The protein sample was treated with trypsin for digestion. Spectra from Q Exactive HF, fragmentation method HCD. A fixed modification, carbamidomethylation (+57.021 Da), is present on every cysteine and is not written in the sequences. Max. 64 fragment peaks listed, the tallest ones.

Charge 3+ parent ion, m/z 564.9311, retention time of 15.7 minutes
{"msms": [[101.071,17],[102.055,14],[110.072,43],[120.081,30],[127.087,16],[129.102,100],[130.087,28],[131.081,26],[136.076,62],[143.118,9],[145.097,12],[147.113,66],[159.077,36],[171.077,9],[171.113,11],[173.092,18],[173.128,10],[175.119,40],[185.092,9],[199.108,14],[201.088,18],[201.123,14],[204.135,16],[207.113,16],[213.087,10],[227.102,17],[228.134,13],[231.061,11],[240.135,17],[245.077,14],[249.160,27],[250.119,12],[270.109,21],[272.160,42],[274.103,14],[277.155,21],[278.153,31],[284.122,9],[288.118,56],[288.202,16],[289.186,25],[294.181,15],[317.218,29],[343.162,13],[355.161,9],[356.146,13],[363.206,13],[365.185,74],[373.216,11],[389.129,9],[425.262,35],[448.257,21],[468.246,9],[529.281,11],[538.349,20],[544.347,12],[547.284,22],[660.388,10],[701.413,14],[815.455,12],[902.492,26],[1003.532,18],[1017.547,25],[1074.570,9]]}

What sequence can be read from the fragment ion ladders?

From precursor m/z 564.9311 and charge 3+, the neutral mass comes to 1691.771 Da.

The y ions, taken from the C-terminus, build up from water plus a proton (19.018):
y1 175.119: +156.101 = R
y2 288.202: +113.083 = L/I
y3 425.262: +137.060 = H
y4 538.349: +113.087 = L/I
y5 701.413: +163.064 = Y
y6 815.455: +114.042 = N
y7 902.492: +87.037 = S
y8 1003.532: +101.040 = T
y9 1074.570: +71.038 = A
Subtract the last y ion from the whole peptide (MH+): 618.21 = residues left unassigned

b ions read from the N-terminal end; the starting point is a proton (1.007):
b2 159.077: +158.070 = a gap that could be A + S, or G + T
b3 274.103: +115.026 = D
b4 389.129: +115.026 = D

The complement of y 1074.570 lies 230.09 from b 389.129: a gap that could be E + T

These steps get as far as [158.070]DD[230.09]ATSNYLHLR, leaving the gaps open. Each L may be isoleucine.

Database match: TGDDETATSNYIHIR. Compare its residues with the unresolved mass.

- TG: calculated 158.069, observed 158.070
- ET: calculated 230.090, observed 230.09
The peptide's calculated mass is 1691.775 Da.

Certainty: very high
Annotation: y1 (175.12); y2 (288.20); y3 (425.26); y4 (538.35); y5 (701.41); y6 (815.46); y7 (902.49); y8 (1003.53); y9 (1074.57); b2 (159.08); b3 (274.10); b4 (389.13); y9-17^2 (529.28); a2 (131.08); immonium E (102.06); immonium H (110.07); immonium Y (136.08)